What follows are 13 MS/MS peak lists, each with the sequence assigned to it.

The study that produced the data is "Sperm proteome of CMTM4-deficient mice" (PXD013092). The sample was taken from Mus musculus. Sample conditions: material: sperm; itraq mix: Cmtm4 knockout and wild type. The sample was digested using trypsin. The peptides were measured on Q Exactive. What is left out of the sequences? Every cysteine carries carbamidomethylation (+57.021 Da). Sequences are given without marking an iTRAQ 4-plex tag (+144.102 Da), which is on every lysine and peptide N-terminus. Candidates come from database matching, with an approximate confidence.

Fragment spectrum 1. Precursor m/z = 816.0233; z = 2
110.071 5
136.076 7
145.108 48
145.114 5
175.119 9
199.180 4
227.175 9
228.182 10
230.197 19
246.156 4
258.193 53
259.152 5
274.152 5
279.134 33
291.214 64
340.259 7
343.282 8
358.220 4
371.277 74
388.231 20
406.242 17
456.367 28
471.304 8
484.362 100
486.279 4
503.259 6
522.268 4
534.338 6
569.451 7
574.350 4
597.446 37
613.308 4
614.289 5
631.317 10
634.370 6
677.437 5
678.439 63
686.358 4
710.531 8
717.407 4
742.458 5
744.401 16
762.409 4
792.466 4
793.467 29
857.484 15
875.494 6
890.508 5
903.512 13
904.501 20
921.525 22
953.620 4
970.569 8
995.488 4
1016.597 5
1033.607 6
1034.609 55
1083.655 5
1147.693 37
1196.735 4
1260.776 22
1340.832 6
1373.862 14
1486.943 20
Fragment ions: 145.108 tag ion | 199.180 LL-CO internal | 227.175 LL internal | 230.197 a1 | 258.193 b1 | 291.214 y1 | 340.259 LLL internal | 343.282 a2 | 371.277 b2 | 388.231 y2-H2O | 406.242 y2 | 456.367 a3 | 484.362 b3 | 503.259 DKD internal | 569.451 a4 | 574.350 y7²⁺ | 597.446 b4 | 631.317 QDKD internal | 678.439 y3 | 710.531 b5 | 793.467 y4 | 903.512 y5-H2O | 904.501 y5-NH3 | 921.525 y5 | 953.620 b7 | 1016.597 y6-H2O | 1034.609 y6 | 1147.693 y7 | 1260.776 y8 | 1340.832 b9 | 1373.862 y9
Proposed peptides:
1) LLLLLQDKDK (prob. 99%)
Monoisotopic mass: 1630.0395 Da
Precursor mass error: -4.5 ppm
Bonds covered: 9 of 9
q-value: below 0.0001
Order not fixed by the main ion series: none

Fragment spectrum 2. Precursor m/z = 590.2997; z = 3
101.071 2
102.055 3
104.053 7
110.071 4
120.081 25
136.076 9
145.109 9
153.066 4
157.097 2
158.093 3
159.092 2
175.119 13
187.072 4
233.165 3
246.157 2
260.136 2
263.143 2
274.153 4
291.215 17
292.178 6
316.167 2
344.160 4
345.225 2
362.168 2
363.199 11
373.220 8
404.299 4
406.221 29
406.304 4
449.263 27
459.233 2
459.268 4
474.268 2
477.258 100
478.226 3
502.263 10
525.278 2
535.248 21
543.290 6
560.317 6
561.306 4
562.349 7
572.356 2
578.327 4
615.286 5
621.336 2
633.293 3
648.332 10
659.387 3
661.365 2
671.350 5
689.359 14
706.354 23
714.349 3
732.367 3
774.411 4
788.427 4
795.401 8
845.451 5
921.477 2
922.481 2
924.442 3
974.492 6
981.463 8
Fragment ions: 101.071 Q immonium | 102.055 E immonium | 120.081 F immonium | 145.109 tag ion | 158.093 y1-NH3 | 175.119 y1 | 345.225 a2 | 363.199 y3 | 373.220 b2 | 478.226 y4 | 535.248 y5 | 543.290 b4-H2O | 561.306 b4 | 648.332 y6 | 661.365 a5 | 671.350 b5-H2O | 689.359 b5 | 788.427 b6 | 795.401 y7 | 845.451 b7 | 924.442 y8 | 974.492 b8 | 981.463 y9
Proposed peptides:
1) LDSTQVGEFLGDSTR (prob. 99%)
Monoisotopic mass: 1767.8761 Da
Precursor mass error: +0.7 ppm
Bonds covered: 11 of 14
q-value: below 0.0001
Order not fixed by the main ion series: L1-D2, S3-T4, S13-T14

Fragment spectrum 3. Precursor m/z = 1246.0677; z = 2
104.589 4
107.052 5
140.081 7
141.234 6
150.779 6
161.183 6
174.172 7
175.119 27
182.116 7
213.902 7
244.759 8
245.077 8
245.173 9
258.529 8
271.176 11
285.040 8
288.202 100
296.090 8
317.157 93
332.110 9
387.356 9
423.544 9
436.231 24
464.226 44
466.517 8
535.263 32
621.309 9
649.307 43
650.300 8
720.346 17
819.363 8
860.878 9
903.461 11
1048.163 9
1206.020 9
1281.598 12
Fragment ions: 175.119 y1 | 245.077 ED internal | 271.176 y2-NH3 | 288.202 y2 | 317.157 b2 | 332.110 SED internal | 436.231 a3 | 464.226 b3 | 535.263 b4 | 621.309 a5 | 649.307 b5 | 720.346 b6 | 903.461 y8 | 1281.598 y11
Proposed peptides:
1) GDFANANNFDNTYGQVSEDLR (prob. 90%)
Monoisotopic mass: 2490.1169 Da
Precursor mass error: +1.6 ppm
Bonds covered: 9 of 20
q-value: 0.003
Order not fixed by the main ion series: G1-D2, N7-D10, N11-Y13, G14-D19

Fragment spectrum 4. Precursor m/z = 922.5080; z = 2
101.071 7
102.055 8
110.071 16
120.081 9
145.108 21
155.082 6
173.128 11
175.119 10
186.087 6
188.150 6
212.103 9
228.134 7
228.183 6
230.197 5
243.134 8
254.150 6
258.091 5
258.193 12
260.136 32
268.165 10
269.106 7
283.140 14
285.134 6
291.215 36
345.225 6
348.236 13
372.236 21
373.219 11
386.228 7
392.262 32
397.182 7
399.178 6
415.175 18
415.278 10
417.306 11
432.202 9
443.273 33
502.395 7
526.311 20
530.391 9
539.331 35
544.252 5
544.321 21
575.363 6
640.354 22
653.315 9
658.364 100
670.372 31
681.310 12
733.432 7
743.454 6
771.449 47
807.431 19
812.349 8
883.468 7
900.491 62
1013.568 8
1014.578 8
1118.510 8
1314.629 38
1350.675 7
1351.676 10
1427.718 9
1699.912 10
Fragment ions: 120.081 F immonium | 145.108 tag ion | 175.119 y1 | 415.175 y3-NH3 | 417.306 b1 | 432.202 y3 | 502.395 a2 | 530.391 b2 | 1118.510 y9 | 1314.629 y11 | 1427.718 y12
Proposed peptides:
1) KLPVGFTFSFPCR (prob. 90%)
Monoisotopic mass: 1843.0058 Da
Precursor mass error: -2.4 ppm
Bonds covered: 5 of 12
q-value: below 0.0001
Order not fixed by the main ion series: P3-V4, G5-F10, P11-C12

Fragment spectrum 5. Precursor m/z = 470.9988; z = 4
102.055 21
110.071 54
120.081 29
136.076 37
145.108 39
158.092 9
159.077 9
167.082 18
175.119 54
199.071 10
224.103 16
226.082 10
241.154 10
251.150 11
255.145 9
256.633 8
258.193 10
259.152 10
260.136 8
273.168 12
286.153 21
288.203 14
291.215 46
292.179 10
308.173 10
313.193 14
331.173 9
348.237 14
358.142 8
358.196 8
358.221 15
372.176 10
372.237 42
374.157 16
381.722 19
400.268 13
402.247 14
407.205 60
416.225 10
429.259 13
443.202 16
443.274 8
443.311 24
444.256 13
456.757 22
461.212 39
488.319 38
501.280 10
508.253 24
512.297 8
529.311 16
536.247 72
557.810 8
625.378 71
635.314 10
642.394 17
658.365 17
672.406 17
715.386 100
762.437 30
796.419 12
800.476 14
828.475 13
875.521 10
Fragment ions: 102.055 E immonium | 110.071 H immonium | 120.081 F immonium | 145.108 tag ion | 158.092 y1-NH3 | 175.119 y1 | 251.150 LH internal | 288.203 y2 | 292.179 b1 | 313.193 y5²⁺ | 381.722 y6²⁺ | 407.205 b2 | 416.225 y10³⁺ | 429.259 y7-H2O²⁺ | 488.319 y4 | 508.253 a3 | 536.247 b3 | 557.810 y9-H2O²⁺ | 625.378 y5 | 635.314 b4 | 762.437 y6 | 875.521 y7
Proposed peptides:
1) FDEVNEQLHHSLIR (prob. 99%)
Monoisotopic mass: 1879.9662 Da
Precursor mass error: -0.1 ppm
Bonds covered: 10 of 13
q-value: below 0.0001
Order not fixed by the main ion series: N5-Q7, S11-L12

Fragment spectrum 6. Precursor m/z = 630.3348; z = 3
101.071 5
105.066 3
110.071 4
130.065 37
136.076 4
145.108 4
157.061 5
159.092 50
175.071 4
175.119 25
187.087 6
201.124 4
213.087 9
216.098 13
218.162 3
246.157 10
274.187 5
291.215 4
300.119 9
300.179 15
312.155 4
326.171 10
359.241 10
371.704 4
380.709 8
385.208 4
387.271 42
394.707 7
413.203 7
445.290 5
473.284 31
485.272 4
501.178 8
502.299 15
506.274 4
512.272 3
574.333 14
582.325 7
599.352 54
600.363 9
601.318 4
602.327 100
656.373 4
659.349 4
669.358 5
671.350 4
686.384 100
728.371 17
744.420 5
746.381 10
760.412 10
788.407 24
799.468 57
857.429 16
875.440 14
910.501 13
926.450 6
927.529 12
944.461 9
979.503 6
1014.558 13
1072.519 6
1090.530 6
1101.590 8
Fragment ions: 101.071 Q immonium | 145.108 tag ion | 157.061 SS-H2O internal | 159.092 W immonium | 175.071 SS internal | 175.119 y1 | 201.124 IS internal | 213.087 PD internal | 216.098 SQ internal | 218.162 a1 | 246.157 b1 | 274.187 y2 | 300.119 SPD internal | 300.179 y5²⁺ | 326.171 PDL internal | 359.241 b2 | 387.271 y3 | 413.203 ISPD internal | 445.290 a3 | 473.284 b3 | 485.272 y4-NH3 | 502.299 y4 | 574.333 a4 | 582.325 y5-NH3 | 599.352 y5 | 602.327 b4 | 669.358 y6-NH3 | 686.384 y6 | 760.412 a5 | 788.407 b5 | 799.468 y7 | 857.429 b6-H2O | 875.440 b6 | 910.501 y8-NH3 | 927.529 y8 | 944.461 b7-H2O | 1014.558 y9 | 1072.519 b8-H2O | 1090.530 b8 | 1101.590 y10
Proposed peptides:
1) TLNEWSSQISPDLVR (prob. 99%)
Monoisotopic mass: 1887.9812 Da
Precursor mass error: +0.7 ppm
Bonds covered: 14 of 14
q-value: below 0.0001
Order not fixed by the main ion series: none

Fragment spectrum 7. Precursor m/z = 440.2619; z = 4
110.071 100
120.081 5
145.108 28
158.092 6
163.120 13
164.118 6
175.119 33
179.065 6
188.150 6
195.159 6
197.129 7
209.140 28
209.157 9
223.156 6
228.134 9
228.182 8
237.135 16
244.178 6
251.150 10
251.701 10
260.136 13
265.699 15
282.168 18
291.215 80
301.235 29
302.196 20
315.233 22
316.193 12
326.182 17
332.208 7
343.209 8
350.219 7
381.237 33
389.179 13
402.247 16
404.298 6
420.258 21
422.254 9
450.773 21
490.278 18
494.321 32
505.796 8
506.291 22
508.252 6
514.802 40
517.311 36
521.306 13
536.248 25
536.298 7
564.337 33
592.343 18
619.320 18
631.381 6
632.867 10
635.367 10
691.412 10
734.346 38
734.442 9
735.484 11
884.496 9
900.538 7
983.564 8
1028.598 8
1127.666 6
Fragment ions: 110.071 H immonium | 145.108 tag ion | 209.140 HV-CO internal | 223.156 LH-CO internal | 228.134 VQ internal | 237.135 HV internal | 251.150 LH internal | 282.168 b1 | 291.215 y1 | 316.193 b4²⁺ | 350.219 VLH internal | 381.237 b2 | 402.247 y2-H2O | 420.258 y2 | 450.773 y6²⁺ | 494.321 b3 | 505.796 y7-H2O²⁺ | 506.291 y7-NH3²⁺ | 514.802 y7²⁺ | 517.311 y3 | 564.337 y8²⁺ | 631.381 b4 | 632.867 y9²⁺ | 900.538 y6 | 1028.598 y7 | 1127.666 y8
Proposed peptides:
1) HVLHVQLNRPEK (prob. 90%)
Monoisotopic mass: 1757.0304 Da
Precursor mass error: -6.8 ppm
Bonds covered: 9 of 11
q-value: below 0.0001
Order not fixed by the main ion series: L7-R9

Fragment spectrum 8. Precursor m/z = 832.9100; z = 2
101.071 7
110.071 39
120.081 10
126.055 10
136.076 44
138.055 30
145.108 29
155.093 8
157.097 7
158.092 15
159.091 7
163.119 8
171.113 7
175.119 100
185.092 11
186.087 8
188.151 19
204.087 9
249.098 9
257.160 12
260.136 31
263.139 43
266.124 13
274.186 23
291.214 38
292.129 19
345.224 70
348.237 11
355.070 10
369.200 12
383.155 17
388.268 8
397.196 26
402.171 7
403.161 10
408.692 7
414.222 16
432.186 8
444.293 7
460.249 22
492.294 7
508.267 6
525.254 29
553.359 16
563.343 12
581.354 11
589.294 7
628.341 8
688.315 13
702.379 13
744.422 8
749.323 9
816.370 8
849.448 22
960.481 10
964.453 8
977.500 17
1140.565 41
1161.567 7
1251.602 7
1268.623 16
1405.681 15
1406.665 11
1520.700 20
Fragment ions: 101.071 Q immonium | 110.071 H immonium | 120.081 F immonium | 136.076 Y immonium | 145.108 tag ion | 158.092 y1-NH3 | 171.113 AV internal | 175.119 y1 | 257.160 y2-NH3 | 260.136 b1 | 266.124 HQ internal | 274.186 y2 | 292.129 QY internal | 345.224 y3 | 369.200 a2 | 397.196 b2 | 460.249 y4 | 525.254 b3 | 589.294 y5 | 688.315 b4 | 702.379 y6 | 816.370 b5 | 849.448 y7 | 960.481 y8-NH3 | 977.500 y8 | 1140.565 y9 | 1251.602 y10-NH3 | 1268.623 y10 | 1405.681 y11
Proposed peptides:
1) DHQYQFLEDAVR (prob. 99%)
Monoisotopic mass: 1663.8076 Da
Precursor mass error: -1.3 ppm
Bonds covered: 11 of 11
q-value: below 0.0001
Order not fixed by the main ion series: none

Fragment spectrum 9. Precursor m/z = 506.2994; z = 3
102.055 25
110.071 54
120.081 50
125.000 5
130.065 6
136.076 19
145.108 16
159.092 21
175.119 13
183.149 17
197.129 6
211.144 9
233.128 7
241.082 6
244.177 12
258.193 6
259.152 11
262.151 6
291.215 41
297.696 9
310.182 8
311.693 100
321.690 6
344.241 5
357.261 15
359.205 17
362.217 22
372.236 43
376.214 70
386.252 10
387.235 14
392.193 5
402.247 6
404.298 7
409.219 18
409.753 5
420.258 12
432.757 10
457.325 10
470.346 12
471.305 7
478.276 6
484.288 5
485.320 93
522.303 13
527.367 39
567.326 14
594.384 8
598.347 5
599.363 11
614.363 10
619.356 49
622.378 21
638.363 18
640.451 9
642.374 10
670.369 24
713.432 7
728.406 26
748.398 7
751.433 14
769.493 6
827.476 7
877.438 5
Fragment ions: 102.055 E immonium | 120.081 F immonium | 145.108 tag ion | 175.119 y1 | 244.177 b1 | 262.151 y2 | 310.182 y5²⁺ | 357.261 b2 | 392.193 y3-NH3 | 409.219 y3 | 470.346 b3 | 522.303 y4 | 527.367 b4 | 619.356 y5 | 640.451 b5 | 748.398 y6 | 769.493 b6 | 877.438 y7
Proposed peptides:
1) VLLGIEEPLFSR (prob. 99%)
Monoisotopic mass: 1515.8783 Da
Precursor mass error: -1.2 ppm
Bonds covered: 11 of 11
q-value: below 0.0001
Order not fixed by the main ion series: none

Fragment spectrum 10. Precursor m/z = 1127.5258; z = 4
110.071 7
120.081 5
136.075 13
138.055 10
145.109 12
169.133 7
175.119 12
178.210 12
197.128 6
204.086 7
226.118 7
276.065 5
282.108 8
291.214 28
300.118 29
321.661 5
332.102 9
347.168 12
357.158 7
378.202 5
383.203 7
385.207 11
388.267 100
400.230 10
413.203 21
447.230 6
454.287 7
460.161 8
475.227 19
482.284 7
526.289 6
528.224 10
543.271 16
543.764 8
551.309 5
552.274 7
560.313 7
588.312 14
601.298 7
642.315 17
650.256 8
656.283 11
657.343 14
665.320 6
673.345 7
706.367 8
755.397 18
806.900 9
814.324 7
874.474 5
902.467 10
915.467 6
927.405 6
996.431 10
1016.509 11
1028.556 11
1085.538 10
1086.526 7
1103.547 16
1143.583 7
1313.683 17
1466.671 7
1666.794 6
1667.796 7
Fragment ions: 110.071 H immonium | 120.081 F immonium | 145.109 tag ion | 169.133 PV-CO internal | 197.128 PV internal | 276.065 DC internal | 282.108 PSD-H2O internal | 291.214 y1 | 300.118 PSD internal | 321.661 b4²⁺ | 332.102 CGN internal | 357.158 PVC internal | 378.202 b5²⁺ | 385.207 STPV internal | 388.267 y2 | 413.203 LPSD internal | 454.287 a3 | 460.161 CGNQ internal | 482.284 b3 | 526.289 PSDII internal | 528.224 PVCGN internal | 543.271 b8-H2O²⁺ | 543.764 b8-NH3²⁺ | 552.274 b8²⁺ | 642.315 b4 | 656.283 PVCGNQ internal | 657.343 b10²⁺ | 706.367 y5 | 755.397 b5 | 806.900 b13²⁺ | 874.474 a6 | 902.467 b6 | 1016.509 b7 | 1085.538 b8-H2O | 1103.547 b8 | 1313.683 b10
Proposed peptides:
1) LSHCLFNSPLPSDIISTPVCGNQLLEMNEDCDCGTPK (prob. 90%)
Monoisotopic mass: 4506.0877 Da
Precursor mass error: -3.0 ppm
Bonds covered: 11 of 36
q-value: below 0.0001
Order not fixed by the main ion series: L1-H3, P9-L10, P11-D13, I14-D32, C33-T35

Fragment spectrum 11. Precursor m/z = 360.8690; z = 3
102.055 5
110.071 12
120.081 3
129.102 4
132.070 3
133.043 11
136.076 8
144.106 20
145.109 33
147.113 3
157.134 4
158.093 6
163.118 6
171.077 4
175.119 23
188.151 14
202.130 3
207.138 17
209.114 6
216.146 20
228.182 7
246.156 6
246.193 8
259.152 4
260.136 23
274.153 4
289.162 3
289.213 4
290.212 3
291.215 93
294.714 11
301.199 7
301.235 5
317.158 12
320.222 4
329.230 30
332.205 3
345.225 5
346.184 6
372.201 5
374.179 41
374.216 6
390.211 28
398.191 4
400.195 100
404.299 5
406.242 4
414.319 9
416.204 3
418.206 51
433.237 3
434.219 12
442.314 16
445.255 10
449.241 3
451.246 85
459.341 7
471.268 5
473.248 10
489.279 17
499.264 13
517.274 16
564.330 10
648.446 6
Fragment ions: 133.043 C(cam) immonium | 145.109 tag ion | 260.136 b1 | 274.153 y3-NH3²⁺ | 289.162 a2 | 291.215 y1 | 317.158 b2 | 332.205 y4²⁺ | 374.216 y5-NH3²⁺ | 390.211 a3 | 400.195 b3-H2O | 418.206 b3 | 433.237 y2-H2O | 434.219 y2-NH3 | 451.246 y2 | 489.279 a4 | 499.264 b4-H2O | 517.274 b4 | 564.330 y3
Proposed peptides:
1) DGTVLCK (prob. 99%)
Monoisotopic mass: 1079.5889 Da
Precursor mass error: -3.4 ppm
Bonds covered: 6 of 6
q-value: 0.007
Order not fixed by the main ion series: none

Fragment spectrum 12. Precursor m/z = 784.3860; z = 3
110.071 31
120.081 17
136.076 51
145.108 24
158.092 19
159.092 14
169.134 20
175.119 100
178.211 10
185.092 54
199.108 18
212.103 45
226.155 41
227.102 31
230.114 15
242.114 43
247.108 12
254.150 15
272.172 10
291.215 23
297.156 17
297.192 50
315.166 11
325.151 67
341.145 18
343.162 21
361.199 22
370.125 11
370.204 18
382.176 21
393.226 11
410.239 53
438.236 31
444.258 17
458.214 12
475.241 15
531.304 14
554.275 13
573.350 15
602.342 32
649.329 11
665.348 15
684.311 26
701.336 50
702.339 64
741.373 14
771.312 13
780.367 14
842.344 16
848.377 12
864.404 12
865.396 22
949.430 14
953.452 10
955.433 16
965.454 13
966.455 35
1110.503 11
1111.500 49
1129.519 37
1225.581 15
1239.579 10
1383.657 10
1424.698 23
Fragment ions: 110.071 H immonium | 120.081 F immonium | 145.108 tag ion | 158.092 y1-NH3 | 159.092 W immonium | 175.119 y1 | 361.199 b5-H2O²⁺ | 370.204 b5²⁺ | 531.304 b3 | 602.342 b4 | 649.329 b10²⁺ | 771.312 y6 | 842.344 y7 | 955.433 y8 | 1239.579 y11
Proposed peptides:
1) VTWAHPEFGQVLASCSFDR (prob. 99%)
Monoisotopic mass: 2350.1286 Da
Precursor mass error: +3.2 ppm
Bonds covered: 9 of 18
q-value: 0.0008
Order not fixed by the main ion series: V1-W3, P6-F8, G9-Q10, S14-D18

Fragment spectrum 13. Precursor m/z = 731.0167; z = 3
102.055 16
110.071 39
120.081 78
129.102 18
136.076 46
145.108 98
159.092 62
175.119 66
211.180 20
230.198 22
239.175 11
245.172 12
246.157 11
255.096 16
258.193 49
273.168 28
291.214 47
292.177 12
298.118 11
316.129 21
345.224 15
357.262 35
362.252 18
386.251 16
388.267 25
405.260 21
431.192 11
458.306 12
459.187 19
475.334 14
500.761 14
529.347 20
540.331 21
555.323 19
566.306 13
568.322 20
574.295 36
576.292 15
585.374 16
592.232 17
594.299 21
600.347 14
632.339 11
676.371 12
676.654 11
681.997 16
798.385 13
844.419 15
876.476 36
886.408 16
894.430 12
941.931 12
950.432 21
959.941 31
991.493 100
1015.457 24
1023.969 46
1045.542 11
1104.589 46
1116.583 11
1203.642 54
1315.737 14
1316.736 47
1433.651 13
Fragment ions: 102.055 E immonium | 120.081 F immonium | 145.108 tag ion | 245.172 a1 | 273.168 b1 | 566.306 a4 | 574.295 y9²⁺ | 576.292 b4-H2O | 594.299 b4 | 798.385 b6 | 894.430 y7 | 959.941 y16²⁺ | 1433.651 y12-NH3
Proposed peptides:
1) QSSFFGMDRPSQLRDEF (prob. 90%)
Monoisotopic mass: 2190.0286 Da
Precursor mass error: -0.1 ppm
Bonds covered: 5 of 16
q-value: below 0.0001
Order not fixed by the main ion series: S2-F4, F5-G6, M7-D8, R9-P10, S11-F17